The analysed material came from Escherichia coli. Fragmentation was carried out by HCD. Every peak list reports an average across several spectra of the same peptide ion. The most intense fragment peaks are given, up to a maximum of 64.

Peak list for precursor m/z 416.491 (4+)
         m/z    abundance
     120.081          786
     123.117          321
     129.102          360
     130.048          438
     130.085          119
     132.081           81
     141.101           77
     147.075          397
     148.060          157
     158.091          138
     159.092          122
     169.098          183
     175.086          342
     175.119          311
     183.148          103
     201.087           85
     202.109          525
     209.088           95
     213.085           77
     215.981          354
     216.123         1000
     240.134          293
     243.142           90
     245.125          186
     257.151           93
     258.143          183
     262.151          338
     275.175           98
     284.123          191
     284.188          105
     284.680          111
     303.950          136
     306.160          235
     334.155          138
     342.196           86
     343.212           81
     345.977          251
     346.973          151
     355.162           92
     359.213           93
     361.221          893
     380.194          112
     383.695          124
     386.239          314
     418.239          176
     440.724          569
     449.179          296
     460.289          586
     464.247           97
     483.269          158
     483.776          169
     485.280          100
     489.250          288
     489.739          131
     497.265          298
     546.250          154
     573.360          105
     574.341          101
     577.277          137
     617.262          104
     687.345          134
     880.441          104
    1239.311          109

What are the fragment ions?
| m/z | ion |
|---|---|
| 175.119 | y1 +R |
| 262.151 | y2 +S |
| 361.221 | y3 +V |
| 460.289 | y4 +V |
| 573.360 | y5 +L |
| 243.142 | b2 +NK |
| 383.695 | b6(2+) |
| 880.441 | b7 +N |
| 440.724 | b7(2+) |
| 497.265 | b8(2+) +I |
| 158.091 | y1-NH3 |
| 245.125 | y2-NH3 |
| 343.212 | y3-H2O |
| 159.092 | imm W |

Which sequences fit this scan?
NKWTHVNIPLVVSR (99%)

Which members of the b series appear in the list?
b2, b6, b7 and b8.

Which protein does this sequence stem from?
PTS system mannose-specific EIID component (manZ, P69805), residues 205 to 218.